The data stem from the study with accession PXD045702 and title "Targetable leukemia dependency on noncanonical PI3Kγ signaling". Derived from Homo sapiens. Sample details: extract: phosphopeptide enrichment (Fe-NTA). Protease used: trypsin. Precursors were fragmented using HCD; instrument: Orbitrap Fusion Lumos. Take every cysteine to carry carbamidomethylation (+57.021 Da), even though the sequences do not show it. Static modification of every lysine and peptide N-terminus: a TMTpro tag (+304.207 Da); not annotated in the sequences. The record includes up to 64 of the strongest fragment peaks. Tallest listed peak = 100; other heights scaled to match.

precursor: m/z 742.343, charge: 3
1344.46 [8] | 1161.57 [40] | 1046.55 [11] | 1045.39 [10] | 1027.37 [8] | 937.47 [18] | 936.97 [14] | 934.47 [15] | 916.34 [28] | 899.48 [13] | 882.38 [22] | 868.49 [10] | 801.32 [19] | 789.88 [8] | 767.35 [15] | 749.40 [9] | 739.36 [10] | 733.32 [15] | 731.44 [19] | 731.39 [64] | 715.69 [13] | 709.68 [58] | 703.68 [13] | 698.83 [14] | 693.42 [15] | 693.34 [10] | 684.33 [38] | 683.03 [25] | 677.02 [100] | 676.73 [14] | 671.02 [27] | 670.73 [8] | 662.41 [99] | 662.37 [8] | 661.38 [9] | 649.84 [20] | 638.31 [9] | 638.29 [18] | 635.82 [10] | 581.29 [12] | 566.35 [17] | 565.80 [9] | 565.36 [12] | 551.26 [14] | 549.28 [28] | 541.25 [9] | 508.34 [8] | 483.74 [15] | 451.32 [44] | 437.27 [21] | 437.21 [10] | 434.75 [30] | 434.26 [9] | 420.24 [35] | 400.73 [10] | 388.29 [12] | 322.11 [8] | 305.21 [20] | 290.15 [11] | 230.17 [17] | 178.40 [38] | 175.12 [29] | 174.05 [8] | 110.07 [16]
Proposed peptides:
1) EDLS[+79.9663]PAFDHS[+79.9663]PNK | 0.99
Modifications: phosphorylation on S4 and phosphorylation on S10
Elemental formula: C79[13C]14H145N19[15N]4O35P2
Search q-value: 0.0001
Precursor neutral mass: 2224.007 Da
Order not shown by the fragments: P5-F7, H9-S10
Assigned peaks:
110.07: H immonium
305.21: whole tag
434.26: b1
434.75: y5-98^2
451.32: y1
483.74: y5^2
541.25: y6^2
549.28: b2
565.36: y2
565.80: y7-98^2
649.84: y9-98^2
662.37: b3
662.41: y3
698.83: y9^2
709.68: parent-98^3
731.39: b4-98
731.44: y4-98
733.32: b10-98^2
789.88: y11-98^2
868.49: y5-98
899.48: b6-98
1046.55: b7-98
1161.57: b8-98